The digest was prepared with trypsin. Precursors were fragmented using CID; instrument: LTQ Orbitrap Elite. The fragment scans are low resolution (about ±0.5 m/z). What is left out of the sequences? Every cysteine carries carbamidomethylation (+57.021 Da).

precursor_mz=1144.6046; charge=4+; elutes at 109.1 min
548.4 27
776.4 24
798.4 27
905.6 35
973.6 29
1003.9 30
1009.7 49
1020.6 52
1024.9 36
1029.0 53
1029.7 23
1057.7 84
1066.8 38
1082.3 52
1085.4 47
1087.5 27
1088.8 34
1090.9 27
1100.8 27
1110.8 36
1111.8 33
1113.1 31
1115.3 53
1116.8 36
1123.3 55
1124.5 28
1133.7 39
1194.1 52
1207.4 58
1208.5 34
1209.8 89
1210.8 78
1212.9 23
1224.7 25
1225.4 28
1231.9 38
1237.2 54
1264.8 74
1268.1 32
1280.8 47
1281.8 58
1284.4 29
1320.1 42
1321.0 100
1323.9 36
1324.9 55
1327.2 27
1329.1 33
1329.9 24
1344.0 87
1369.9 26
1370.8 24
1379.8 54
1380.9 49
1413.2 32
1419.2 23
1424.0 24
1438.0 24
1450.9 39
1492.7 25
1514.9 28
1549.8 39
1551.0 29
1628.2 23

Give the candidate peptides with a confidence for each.
LLIEEEAAKLVNPEELKQDAIDAVEQHGIVFIDEIDKICK [0.99]

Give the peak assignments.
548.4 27 y4
776.4 24 y6
798.4 27 b7
905.6 35 y7
973.6 29 n/a
1003.9 30 n/a
1009.7 49 y26+++ or b27+++
1020.6 52 y8
1024.9 36 b18++
1029.0 53 n/a
1029.7 23 n/a
1057.7 84 y18++
1066.8 38 n/a
1082.3 52 b19++
1085.4 47 n/a
1087.5 27 n/a
1088.8 34 n/a
1090.9 27 n/a
1100.8 27 n/a
1110.8 36 b10
1111.8 33 n/a
1113.1 31 n/a
1115.3 53 y19++
1116.8 36 n/a
1123.3 55 y29+++
1124.5 28 n/a
1133.7 39 y9
1194.1 52 n/a
1207.4 58 y21++
1208.5 34 n/a
1209.8 89 b11
1210.8 78 b11 isotope
1212.9 23 n/a
1224.7 25 b33+++
1225.4 28 n/a
1231.9 38 b22++
1237.2 54 n/a
1264.8 74 y22++
1268.1 32 n/a
1280.8 47 y10
1281.8 58 n/a
1284.4 29 n/a
1320.1 42 n/a
1321.0 100 n/a
1323.9 36 b12
1324.9 55 n/a
1327.2 27 n/a
1329.1 33 y23++
1329.9 24 n/a
1344.0 87 n/a
1369.9 26 y36+++
1370.8 24 n/a
1379.8 54 y11
1380.9 49 y11 isotope
1413.2 32 n/a
1419.2 23 n/a
1424.0 24 b38+++
1438.0 24 n/a
1450.9 39 n/a
1492.7 25 y12
1514.9 28 n/a
1549.8 39 y13
1551.0 29 n/a
1628.2 23 n/a

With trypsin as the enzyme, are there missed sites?
3; cleavage was missed after K9, K17 and K37.

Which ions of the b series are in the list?
b7, b10, b11, b12, b18, b19, b22, b33 and b38.